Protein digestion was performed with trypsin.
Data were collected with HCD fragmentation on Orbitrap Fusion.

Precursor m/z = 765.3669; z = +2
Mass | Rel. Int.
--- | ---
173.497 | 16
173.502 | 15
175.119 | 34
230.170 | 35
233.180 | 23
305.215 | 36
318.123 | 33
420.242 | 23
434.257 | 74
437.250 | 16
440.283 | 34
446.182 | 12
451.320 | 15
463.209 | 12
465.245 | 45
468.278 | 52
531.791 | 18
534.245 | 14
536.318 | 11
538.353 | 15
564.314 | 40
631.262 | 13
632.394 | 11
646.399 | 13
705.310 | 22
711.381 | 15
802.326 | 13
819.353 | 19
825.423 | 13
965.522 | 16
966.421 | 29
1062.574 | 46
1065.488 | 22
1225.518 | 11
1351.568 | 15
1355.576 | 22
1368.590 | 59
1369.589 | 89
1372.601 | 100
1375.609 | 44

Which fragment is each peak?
[(175.119, "y1"), (463.209, "y4"), (534.245, "y5"), (705.310, "y7"), (819.353, "y8"), (966.421, "y9"), (1065.488, "y10"), (465.245, "b1"), (564.314, "b2"), (711.381, "b3"), (825.423, "b4"), (318.123, "y2-NH3"), (446.182, "y4-NH3"), (631.262, "y6-NH3"), (802.326, "y8-NH3"), (437.250, "a1"), (536.318, "a2"), (305.215, "cleaved tag")]

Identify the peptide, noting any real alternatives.
(tmtpro)-C(cam)VFNGNAGAC(cam)R (confidence 99%)